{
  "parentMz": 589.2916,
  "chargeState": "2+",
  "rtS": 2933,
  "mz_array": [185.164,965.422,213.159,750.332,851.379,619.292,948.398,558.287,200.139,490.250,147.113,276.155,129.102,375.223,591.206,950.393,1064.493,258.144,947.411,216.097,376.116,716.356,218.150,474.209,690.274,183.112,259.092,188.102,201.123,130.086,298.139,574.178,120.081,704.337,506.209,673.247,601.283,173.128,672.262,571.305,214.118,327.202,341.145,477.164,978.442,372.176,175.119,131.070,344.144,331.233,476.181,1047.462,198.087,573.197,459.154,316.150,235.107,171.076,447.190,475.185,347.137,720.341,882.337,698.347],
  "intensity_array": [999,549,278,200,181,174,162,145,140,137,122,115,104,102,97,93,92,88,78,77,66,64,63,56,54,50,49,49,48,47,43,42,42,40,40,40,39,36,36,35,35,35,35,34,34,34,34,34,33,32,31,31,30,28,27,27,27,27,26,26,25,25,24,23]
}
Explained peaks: y1 +K (147.113); y2 +E (276.155); y3 +V (375.223); y4 +D (490.250); y5 +E (619.292); y6 +M (750.332); y7 +T (851.379); y8 +N (965.422); y9 +V (1064.493); b2 +LV (213.159); b3 +N (327.202); y1-H2O (129.102); y1-NH3 (130.086); y2-H2O (258.144); y5-H2O (601.283); y8-H2O (947.411); y8-NH3 (948.398); y8-H2O 2+ (474.209); y9-NH3 (1047.462); a2 (185.164); int. NT-CO (188.102); int. NT-H2O (198.087); int. VN (214.118); int. NT (216.097); int. EDV (344.144); int. NTM (347.137); int. MED (376.116); int. MEDV (475.185); int. NTME (476.181); int. TMED (477.164)
Rank 1: LVNTMEDVEK
Certainty: 99%
Next best: none
Calculated mass: 1176.5696 Da
Error: -0.8 ppm
Cleavages seen: 9 of 9
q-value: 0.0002
Species: Marchantia polymorpha
Residues the ladder does not order: none

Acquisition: The sample was prepared from Marchantia polymorpha. Proteolysis: trypsin. Fragmentation was carried out by HCD, with Orbitrap Exploris 480 as the instrument.